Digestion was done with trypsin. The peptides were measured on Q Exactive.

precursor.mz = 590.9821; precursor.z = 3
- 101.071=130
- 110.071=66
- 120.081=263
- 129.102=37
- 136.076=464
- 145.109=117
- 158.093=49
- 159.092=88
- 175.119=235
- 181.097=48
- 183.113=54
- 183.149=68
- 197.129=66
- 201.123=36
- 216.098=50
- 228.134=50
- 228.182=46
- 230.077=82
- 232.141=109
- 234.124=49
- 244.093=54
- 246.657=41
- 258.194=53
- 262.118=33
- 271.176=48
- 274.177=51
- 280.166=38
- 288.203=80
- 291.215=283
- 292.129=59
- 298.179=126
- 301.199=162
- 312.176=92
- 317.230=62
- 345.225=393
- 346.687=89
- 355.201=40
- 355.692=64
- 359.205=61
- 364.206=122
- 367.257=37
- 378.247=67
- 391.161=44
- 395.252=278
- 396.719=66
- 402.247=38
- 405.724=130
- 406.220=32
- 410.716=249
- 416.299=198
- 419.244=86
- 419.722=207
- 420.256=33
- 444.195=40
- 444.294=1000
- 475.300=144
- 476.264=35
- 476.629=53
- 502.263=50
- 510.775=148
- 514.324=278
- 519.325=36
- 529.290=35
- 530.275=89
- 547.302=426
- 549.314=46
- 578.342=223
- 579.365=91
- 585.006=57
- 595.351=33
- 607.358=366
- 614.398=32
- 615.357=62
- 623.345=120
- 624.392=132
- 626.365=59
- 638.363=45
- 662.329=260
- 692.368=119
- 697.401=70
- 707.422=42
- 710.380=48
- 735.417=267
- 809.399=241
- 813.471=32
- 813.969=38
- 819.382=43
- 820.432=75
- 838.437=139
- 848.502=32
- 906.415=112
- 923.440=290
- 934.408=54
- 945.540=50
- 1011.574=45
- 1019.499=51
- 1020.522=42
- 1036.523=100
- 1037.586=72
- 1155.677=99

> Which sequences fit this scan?
* [iTRAQ4plex]-SLVYQLNFDQMLR 99%

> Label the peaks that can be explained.
444.294 b(3)+, 136.076 imm. Y, 547.302 y(4)+, 345.225 b(2)+, 607.358 b(4)+, 923.440 y(7)+, 735.417 b(5)+, 120.081 imm. F, 662.329 y(5)+, 809.399 y(6)+, 175.119 y(1)+, 416.299 a(3)+, 101.071 imm. Q, 145.109 tag ion, 906.415 y(7)-NH3+, 232.141 b(1)+, 1036.523 y(8)+, 579.365 a(4)+, 530.275 y(4)-NH3+, 419.244 y(3)+, 288.203 y(2)+, 317.230 a(2)+, 292.129 int(YQ), 244.093 int(DQ), 1019.499 y(8)-NH3+, 216.098 int(DQ-CO), 228.134 int(LN), 234.124 int(NF-CO), 158.093 y(1)-NH3+, 271.176 y(2)-NH3+, 391.161 int(FDQ), 707.422 a(5)+, 529.290 y(4)-H2O+, 262.118 int(NF), 848.502 b(6)+